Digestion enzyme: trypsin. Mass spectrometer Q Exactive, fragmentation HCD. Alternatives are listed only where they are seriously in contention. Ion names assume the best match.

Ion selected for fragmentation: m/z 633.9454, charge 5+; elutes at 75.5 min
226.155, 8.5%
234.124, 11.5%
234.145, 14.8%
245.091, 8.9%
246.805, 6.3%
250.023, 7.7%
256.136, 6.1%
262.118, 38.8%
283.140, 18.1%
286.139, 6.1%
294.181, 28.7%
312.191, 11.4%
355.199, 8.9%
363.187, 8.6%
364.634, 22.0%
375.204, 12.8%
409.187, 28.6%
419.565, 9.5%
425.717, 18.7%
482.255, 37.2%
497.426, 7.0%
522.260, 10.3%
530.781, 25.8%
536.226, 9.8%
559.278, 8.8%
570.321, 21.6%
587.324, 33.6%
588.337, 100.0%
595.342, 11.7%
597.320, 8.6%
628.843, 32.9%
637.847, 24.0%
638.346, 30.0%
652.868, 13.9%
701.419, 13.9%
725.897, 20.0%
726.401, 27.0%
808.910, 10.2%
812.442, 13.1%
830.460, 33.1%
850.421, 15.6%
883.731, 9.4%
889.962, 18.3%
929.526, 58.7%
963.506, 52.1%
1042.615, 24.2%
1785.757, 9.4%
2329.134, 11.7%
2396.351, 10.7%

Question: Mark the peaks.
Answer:
  234.145 y2 +SK
  363.187 y3 +E
  588.337 y5 +PK
  701.419 y6 +I
  830.460 y7 +E
  929.526 y8 +V
  1042.615 y9 +I
  595.342 y10^2 +F
  725.897 y12^2 +FN
  889.962 y16^2
  850.421 b7
  425.717 b7^2
  963.506 b8 +I
  482.255 b8^2
  530.781 b9^2 +P
  587.324 b10^2 +L
  637.847 b11^2 +T
  570.321 y5-H2O
  812.442 y7-H2O
  628.843 b11-H2O^2
  226.155 int(PK)
  234.124 int(FN-CO)
  262.118 int(FN)
  286.139 int(LGD)
  294.181 int(PLT-H2O)
  312.191 int(PLT)
  355.199 int(PKE)
  375.204 int(NFI)
  409.187 int(FNF)
  536.226 int(PWHD)
  597.320 int(PLTLGD)
  638.346 b11^2 M+1
  726.401 y12^2 M+1

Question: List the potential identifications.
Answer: KVSPWHDIPLTLGDGVFNFIVEIPKESK (0.99)

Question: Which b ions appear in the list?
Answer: b7, b8, b9, b10 and b11.

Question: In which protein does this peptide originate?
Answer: Soluble inorganic pyrophosphatase 6, chloroplastic (PPA6, Q9LXC9), residues 89 to 116; the same sequence is also encoded elsewhere (other genes: 1).

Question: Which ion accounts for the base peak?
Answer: m/z 588.337 is y5: the last 5 residues (PKESK), charge 1+.